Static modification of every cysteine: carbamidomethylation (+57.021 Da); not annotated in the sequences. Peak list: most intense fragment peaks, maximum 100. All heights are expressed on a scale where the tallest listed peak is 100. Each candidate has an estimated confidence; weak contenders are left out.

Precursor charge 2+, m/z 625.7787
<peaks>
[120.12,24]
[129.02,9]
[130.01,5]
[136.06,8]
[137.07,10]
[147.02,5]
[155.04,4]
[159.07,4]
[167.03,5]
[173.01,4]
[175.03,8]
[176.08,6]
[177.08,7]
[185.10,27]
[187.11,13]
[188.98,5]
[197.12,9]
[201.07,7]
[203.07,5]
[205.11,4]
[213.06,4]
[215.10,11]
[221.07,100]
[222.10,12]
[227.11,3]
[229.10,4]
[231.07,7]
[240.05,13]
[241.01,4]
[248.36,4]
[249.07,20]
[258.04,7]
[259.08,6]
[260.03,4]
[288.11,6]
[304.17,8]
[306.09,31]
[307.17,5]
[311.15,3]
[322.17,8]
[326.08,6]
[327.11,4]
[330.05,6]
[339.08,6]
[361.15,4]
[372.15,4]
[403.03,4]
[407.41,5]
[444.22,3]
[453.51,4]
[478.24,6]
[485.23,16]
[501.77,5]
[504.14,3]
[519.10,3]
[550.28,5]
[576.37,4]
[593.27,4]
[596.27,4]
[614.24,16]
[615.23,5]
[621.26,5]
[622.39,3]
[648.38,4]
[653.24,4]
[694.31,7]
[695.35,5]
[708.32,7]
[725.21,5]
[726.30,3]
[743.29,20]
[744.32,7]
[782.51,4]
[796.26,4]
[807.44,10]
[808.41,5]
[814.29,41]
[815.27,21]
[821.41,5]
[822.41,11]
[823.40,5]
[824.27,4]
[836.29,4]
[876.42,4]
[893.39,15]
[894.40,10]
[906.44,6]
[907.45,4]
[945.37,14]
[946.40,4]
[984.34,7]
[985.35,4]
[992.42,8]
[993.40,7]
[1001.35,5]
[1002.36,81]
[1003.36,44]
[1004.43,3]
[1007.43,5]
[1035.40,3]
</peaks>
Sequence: TFGMAEEYHR(+10.01)
Match probability: 99%
Formula: C48[13C]6H77N11[15N]4O17S
Monoisotopic mass: 1249.5425 Da
Precursor mass error: +0.3 ppm
Explained intensity: 55%
Backbone bonds with an ion: 8 of 9
Protein: Nuclear pore complex protein Nup93 (NUP93, Q8N1F7)
Location: 121-130
Measured neutral mass: 1249.543 Da
Order not fixed by the main ion series: T1-F2
Explained peaks: y1 (185.10); y2 (322.17); y3 (485.23); y4 (614.24); y5 (743.29); y6 (814.29); y7 (945.37); y8 (1002.36); b2 (249.07); b3 (306.09); y1-H2O (167.03); y2-H2O (304.17); y4-H2O (596.27); y8-H2O (984.34); b2-H2O (231.07); b3-H2O (288.11); a2 (221.07); imm F (120.12); imm Y (136.06); y4 M+1 (615.23); y5 M+1 (744.32); y6 M+1 (815.27); y7 M+1 (946.40); y8 M+1 (1003.36)

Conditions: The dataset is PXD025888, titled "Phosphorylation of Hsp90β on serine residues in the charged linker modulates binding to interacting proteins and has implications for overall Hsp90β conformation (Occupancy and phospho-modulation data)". The sample was obtained from Homo sapiens. MS used: Orbitrap Fusion. Expect fragment mass errors of up to 0.5 m/z.